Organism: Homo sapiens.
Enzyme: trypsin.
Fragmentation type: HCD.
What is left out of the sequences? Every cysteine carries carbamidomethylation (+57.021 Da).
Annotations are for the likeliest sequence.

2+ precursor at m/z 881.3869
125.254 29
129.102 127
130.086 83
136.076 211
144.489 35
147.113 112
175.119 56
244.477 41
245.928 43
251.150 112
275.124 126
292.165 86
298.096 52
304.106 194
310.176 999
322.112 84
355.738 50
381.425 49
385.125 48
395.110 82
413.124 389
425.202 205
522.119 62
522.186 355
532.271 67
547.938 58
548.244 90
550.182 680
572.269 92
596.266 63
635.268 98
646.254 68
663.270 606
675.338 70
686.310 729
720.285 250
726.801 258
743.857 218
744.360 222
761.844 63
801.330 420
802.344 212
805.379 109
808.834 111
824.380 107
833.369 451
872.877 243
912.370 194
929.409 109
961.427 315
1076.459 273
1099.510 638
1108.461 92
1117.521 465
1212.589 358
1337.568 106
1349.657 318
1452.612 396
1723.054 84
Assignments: y1 = 147.11, y2 = 310.18, y3 = 425.20, y4 = 572.27, y5 = 686.31, y6 = 801.33, y7 = 929.41, y9 = 1099.51, y10 = 1212.59, y11 = 1349.66, y11^2 = 675.34, y12^2 = 743.86, b3 = 413.12, b4 = 550.18, b5 = 663.27, b6 = 720.29, b7 = 833.37, b8 = 961.43, b9 = 1076.46, b11 = 1337.57, b12 = 1452.61, b12^2 = 726.80, y1-18 = 129.10, y1-17 = 130.09, y2-18 = 292.17, y7-17 = 912.37, b3-18 = 395.11, a3 = 385.13, a4 = 522.19, a5 = 635.27, a7 = 805.38, prec-17^2 = 872.88, int(HL) = 251.15, int(HH) = 275.12, int(CH) = 298.10, imm Y = 136.08, y12^2 iso1 = 744.36
Proposed sequence: DCHHLGIQN[+0.9840]NFDYK - 0.99
PTMs: deamidation on N9
Monoisotopic mass: 1760.7577 Da
Share of listed intensity explained: 83%
Species: Homo sapiens
Measured neutral mass: 1760.759 Da